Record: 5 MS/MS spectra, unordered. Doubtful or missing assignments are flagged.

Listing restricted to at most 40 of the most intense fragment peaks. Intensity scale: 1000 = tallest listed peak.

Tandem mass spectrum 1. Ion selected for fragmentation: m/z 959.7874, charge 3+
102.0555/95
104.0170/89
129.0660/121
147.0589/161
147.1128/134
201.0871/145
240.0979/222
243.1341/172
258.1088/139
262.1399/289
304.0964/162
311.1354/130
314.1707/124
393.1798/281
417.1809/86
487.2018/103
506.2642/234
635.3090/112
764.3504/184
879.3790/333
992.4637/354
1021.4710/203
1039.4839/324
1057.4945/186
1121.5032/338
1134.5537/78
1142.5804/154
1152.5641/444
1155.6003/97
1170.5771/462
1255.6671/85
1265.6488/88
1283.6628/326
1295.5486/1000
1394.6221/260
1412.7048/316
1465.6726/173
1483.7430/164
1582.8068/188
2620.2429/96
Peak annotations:
y(1) 147.11
y(2) 262.14
y(3) 393.18
y(4) 506.26
y(5) 635.31
y(6) 764.35
y(7) 879.38
y(8) 992.46
y(9) 1121.50
y(10) 1295.55
y(11) 1394.62
y(22) 2620.24
b(2) 258.11
b(9) 1057.49
b(10) 1170.58
b(11) 1283.66
b(12) 1412.70
b(13) 1483.74
b(14) 1582.81
b(2)-H2O 240.10
b(3)-H2O 311.14
b(9)-H2O 1039.48
b(10)-H2O 1152.56
b(11)-H2O 1265.65
a(1) 102.06
a(10) 1142.58
a(11) 1255.67
AE internal 201.09
EL internal 243.13
C[+71.0371]E internal 304.10
IEA internal 314.17
C[+71.0371]EL internal 417.18
ELDE internal 487.20
Possible identities:
1. EQAEELRNSLIEAVC[+71.0371]ELDEELMDK	fairly high, 90%
Precursor neutral mass: 2876.340 Da

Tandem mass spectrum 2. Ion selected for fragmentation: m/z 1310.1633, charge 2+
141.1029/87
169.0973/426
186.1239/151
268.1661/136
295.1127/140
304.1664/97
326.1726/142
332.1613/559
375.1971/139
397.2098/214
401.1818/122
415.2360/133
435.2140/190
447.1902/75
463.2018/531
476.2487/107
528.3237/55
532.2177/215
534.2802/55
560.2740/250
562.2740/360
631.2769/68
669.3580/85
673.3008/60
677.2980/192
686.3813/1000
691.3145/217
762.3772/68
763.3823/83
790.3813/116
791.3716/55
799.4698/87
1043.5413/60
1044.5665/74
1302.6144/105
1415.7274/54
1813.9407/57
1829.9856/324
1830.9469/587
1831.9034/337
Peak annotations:
y(4) 375.20
y(5) 476.25
y(7) 686.38
y(8) 799.47
y(10) 1043.54
y(13) 1415.73
b(3) 326.17
b(4) 397.21
b(5) 560.27
b(6) 691.31
b(7) 790.38
y(2)-H2O 186.12
y(7)-NH3 669.36
b(6)-H2O 673.30
VPA internal 268.17
PAY internal 332.16
PAVF internal 415.24
PAYM internal 463.20
PAVFI internal 528.32
PAYMV internal 562.27
Possible identities:
1. DLPAYMVPAVFIQMDELPLTGNGK	high, 99%
Chemical formula: C119H187N27O35S2; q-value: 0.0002; Precursor neutral mass: 2618.312 Da

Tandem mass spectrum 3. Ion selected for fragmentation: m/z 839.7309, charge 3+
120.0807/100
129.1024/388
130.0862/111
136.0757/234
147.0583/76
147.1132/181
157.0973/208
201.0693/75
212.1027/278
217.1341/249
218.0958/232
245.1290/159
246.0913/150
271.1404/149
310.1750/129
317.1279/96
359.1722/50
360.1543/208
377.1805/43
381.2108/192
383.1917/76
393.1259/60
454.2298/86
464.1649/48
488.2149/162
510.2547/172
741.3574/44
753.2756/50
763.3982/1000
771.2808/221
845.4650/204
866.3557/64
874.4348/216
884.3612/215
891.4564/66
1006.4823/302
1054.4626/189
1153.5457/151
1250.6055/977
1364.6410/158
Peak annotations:
y(1) 147.11
y(2) 310.18
y(3) 381.21
y(4) 510.25
y(7) 763.40
y(8) 891.46
y(9) 1006.48
y(11) 1250.61
b(2) 246.09
b(3) 317.13
b(4) 464.16
b(7) 771.28
b(8) 884.36
b(10) 1054.46
b(11) 1153.55
b(13) 1364.64
y(1)-H2O 129.10
y(1)-NH3 130.09
y(8)-NH3 874.43
b(7)-H2O 753.28
b(8)-H2O 866.36
a(2) 218.10
GV internal 157.10
NP internal 212.10
PF-CO internal 217.13
PF internal 245.13
GVN internal 271.14
NPF internal 359.17
PFD internal 360.15
PGVE internal 383.19
C[+71.0371]AM[+15.9949] internal 393.13
PGVEA internal 454.23
PFDQ internal 488.21
imm. F 120.08
imm. Y 136.08
Possible identities:
1. AC[+71.0371]AM[+15.9949]SGYLLGVNPFDQPGVEAYK	fairly high, 90%
Precursor neutral mass: 2516.171 Da

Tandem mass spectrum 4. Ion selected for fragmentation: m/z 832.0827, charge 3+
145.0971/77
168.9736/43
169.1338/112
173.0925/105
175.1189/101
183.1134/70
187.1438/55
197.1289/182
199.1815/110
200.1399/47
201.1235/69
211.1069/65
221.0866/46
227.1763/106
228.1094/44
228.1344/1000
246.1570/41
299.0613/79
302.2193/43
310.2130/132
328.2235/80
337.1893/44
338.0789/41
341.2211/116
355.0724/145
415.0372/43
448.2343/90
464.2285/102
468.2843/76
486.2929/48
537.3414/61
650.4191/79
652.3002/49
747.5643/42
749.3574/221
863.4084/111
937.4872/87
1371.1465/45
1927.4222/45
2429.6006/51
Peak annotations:
y(1) 175.12
y(2) 246.16
y(4) 448.23
b(2) 228.13
b(3) 341.22
b(5) 537.34
b(6) 650.42
b(2)-NH3 211.11
a(2) 200.14
IPV internal 310.21
PVISA internal 468.28
Possible identities:
1. LNIPVISAGM[+15.9949]DTVTESAM[+15.9949]AIAMAR	low, 40%
2. LNIPVISAGMDTVTESAM[+15.9949]AIAM[+15.9949]AR	low, 40%
3. LNIPVISAGM[+15.9949]DTVTESAMAIAM[+15.9949]AR	very low, 10%
Precursor neutral mass: 2493.226 Da

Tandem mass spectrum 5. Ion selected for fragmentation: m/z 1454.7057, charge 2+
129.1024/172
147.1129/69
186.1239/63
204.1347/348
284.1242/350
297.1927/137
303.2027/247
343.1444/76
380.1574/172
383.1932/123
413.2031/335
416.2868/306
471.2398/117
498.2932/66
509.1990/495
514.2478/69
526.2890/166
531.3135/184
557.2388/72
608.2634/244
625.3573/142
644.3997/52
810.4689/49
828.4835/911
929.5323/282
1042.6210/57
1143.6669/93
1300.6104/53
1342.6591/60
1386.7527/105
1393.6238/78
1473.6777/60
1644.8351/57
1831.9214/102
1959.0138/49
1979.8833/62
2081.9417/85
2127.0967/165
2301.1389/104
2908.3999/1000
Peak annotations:
y(1) 147.11
y(2) 204.13
y(3) 303.20
y(4) 416.29
y(5) 531.31
y(6) 644.40
y(8) 828.48
y(9) 929.53
y(10) 1042.62
y(11) 1143.67
y(14) 1386.75
y(16) 1644.84
y(18) 1959.01
y(20) 2127.10
y(21) 2301.14
b(4) 380.16
b(5) 509.20
b(6) 608.26
b(12) 1393.62
b(18) 1979.88
y(1)-H2O 129.10
y(2)-H2O 186.12
y(8)-H2O 810.47
prec 2908.40
PGE internal 284.12
PAK internal 297.19
C[+71.0371]PA internal 343.14
PGEV internal 383.19
PSLD internal 413.20
C[+71.0371]PAK internal 471.24
PSLDL internal 526.29
PGEVC[+71.0371] internal 557.24
PSLDLV internal 625.36
Possible identities:
1. [-17.0265]-QNPGEVC[+71.0371]PAKWEEGGETLTPSLDLVGK	fairly high, 90%
Precursor neutral mass: 2907.397 Da

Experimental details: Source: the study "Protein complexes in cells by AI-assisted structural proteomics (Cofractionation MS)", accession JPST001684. The analysed material came from Bacillus subtilis subsp. subtilis str. 168. Proteolysis: trypsin. Spectra from Q Exactive.